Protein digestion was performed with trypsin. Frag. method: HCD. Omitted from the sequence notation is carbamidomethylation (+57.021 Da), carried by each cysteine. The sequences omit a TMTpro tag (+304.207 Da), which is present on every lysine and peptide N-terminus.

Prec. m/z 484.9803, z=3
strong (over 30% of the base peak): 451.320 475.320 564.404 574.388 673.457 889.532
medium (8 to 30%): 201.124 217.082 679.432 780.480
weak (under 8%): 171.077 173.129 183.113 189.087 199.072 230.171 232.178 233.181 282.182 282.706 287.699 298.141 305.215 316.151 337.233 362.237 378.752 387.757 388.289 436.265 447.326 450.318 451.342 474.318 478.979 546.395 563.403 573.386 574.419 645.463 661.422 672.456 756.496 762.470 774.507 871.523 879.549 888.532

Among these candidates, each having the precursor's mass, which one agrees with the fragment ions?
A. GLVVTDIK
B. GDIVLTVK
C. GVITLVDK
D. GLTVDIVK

It is A, GLVVTDIK.

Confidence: 99%
What each peak is:
- 173.129: int(VT-CO)
- 183.113: int(VT-H2O)
- 189.087: int(TD-CO)
- 199.072: int(TD-H2O)
- 201.124: int(VT)
- 217.082: int(TD)
- 282.706: y2²⁺
- 298.141: int(VTD-H2O)
- 305.215: intact tag
- 316.151: int(VTD)
- 362.237: b1
- 447.326: a2
- 451.320: y1
- 475.320: b2
- 478.979: prec-H2O³⁺
- 546.395: a3
- 564.404: y2
- 574.388: b3
- 645.463: a4
- 661.422: y3-H2O
- 673.457: b4
- 679.432: y3
- 756.496: b5-H2O
- 762.470: y4-H2O
- 774.507: b5
- 780.480: y4
- 871.523: b6-H2O
- 879.549: y5
- 889.532: b6